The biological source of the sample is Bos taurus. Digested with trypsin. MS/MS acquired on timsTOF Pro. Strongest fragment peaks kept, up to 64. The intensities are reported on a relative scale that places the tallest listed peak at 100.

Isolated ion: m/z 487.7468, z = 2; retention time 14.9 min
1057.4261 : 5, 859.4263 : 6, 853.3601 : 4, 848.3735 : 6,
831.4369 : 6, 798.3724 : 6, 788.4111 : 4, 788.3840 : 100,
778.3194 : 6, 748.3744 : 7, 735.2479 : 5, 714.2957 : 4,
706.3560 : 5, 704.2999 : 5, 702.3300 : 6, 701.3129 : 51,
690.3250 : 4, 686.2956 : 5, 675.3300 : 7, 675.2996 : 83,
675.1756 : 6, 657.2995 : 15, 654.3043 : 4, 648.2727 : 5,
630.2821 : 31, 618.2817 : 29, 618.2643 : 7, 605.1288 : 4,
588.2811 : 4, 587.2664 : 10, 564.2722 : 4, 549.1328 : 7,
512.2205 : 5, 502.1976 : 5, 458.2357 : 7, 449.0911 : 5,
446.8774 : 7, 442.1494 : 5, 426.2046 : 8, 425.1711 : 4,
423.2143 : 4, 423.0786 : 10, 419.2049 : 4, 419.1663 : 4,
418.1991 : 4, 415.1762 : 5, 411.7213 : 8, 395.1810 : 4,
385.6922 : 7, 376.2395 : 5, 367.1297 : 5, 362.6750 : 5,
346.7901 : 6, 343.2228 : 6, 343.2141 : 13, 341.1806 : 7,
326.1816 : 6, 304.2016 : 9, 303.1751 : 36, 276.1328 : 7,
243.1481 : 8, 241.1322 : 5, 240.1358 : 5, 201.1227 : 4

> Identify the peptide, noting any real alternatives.
SVLGEADQR
P(correct): 99%
Other contenders: none close

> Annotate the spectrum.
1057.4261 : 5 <?>, 859.4263 : 6 <?>, 853.3601 : 4 <?>, 848.3735 : 6 <?>,
831.4369 : 6 <?>, 798.3724 : 6 <?>, 788.4111 : 4 <?>, 788.3840 : 100 <y7>,
778.3194 : 6 <?>, 748.3744 : 7 <?>, 735.2479 : 5 <?>, 714.2957 : 4 <?>,
706.3560 : 5 <?>, 704.2999 : 5 <?>, 702.3300 : 6 <?>, 701.3129 : 51 <?>,
690.3250 : 4 <?>, 686.2956 : 5 <?>, 675.3300 : 7 <?>, 675.2996 : 83 <y6>,
675.1756 : 6 <?>, 657.2995 : 15 <?>, 654.3043 : 4 <b7-18>, 648.2727 : 5 <?>,
630.2821 : 31 <?>, 618.2817 : 29 <y5>, 618.2643 : 7 <?>, 605.1288 : 4 <?>,
588.2811 : 4 <?>, 587.2664 : 10 <?>, 564.2722 : 4 <?>, 549.1328 : 7 <?>,
512.2205 : 5 <?>, 502.1976 : 5 <?>, 458.2357 : 7 <?>, 449.0911 : 5 <?>,
446.8774 : 7 <?>, 442.1494 : 5 <?>, 426.2046 : 8 <?>, 425.1711 : 4 <?>,
423.2143 : 4 <?>, 423.0786 : 10 <?>, 419.2049 : 4 <?>, 419.1663 : 4 <?>,
418.1991 : 4 <y3>, 415.1762 : 5 <?>, 411.7213 : 8 <?>, 395.1810 : 4 <?>,
385.6922 : 7 <y7-18^2>, 376.2395 : 5 <?>, 367.1297 : 5 <?>, 362.6750 : 5 <?>,
346.7901 : 6 <?>, 343.2228 : 6 <?>, 343.2141 : 13 <?>, 341.1806 : 7 <?>,
326.1816 : 6 <?>, 304.2016 : 9 <?>, 303.1751 : 36 <y2>, 276.1328 : 7 <?>,
243.1481 : 8 <?>, 241.1322 : 5 <?>, 240.1358 : 5 <?>, 201.1227 : 4 <?>

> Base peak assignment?
Ion: y7. m/z: 788.3840. Corresponds to the last 7 residues (LGEADQR), charge 1+.